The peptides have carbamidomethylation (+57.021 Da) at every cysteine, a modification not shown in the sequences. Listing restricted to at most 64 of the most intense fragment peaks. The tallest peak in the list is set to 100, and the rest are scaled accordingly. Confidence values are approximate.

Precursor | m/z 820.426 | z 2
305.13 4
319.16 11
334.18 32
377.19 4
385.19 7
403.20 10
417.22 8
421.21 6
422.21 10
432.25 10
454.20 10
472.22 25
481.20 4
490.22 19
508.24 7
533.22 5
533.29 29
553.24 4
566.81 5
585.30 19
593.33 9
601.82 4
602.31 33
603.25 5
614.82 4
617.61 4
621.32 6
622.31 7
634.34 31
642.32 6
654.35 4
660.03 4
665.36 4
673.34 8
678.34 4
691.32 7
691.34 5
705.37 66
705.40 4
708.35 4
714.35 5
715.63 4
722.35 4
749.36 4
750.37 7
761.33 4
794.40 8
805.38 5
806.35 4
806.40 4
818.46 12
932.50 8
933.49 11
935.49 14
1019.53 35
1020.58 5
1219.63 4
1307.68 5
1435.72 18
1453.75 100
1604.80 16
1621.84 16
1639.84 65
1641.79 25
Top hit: SVFSSLSNIATTIDGK
Confidence: 99%
Formula: C71H118N18O26; Matched intensity: 61%; From protein: inorganic diphosphatase (Amuc_1225, B2URG5); Observed mass: 1638.837 Da
Interpreted peaks:
  319.16 y3
  334.18 b3
  403.20 b4-H2O
  421.21 b4
  432.25 y4
  490.22 b5-H2O
  508.24 b5
  533.29 y5
  566.81 y11 2+
  593.33 a6
  601.82 y12-NH3 2+
  621.32 b6
  634.34 y6
  705.37 y7
  708.35 b7
  805.38 b8-NH3
  818.46 y8
  932.50 y9
  935.49 b9
  1019.53 y10
  1435.72 y14-H2O
  1453.75 y14
  1639.84 prec

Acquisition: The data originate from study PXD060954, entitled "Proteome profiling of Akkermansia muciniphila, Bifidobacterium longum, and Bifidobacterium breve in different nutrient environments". Taxon: Akkermansia muciniphila ATCC BAA-835. The sample: strain: ATCC BAA-835; treatment: monoculture; medium: BHI base medium; material: cell pellet; time: 24 h. Proteins were proteolysed with trypsin. Instrument = timsTOF Pro.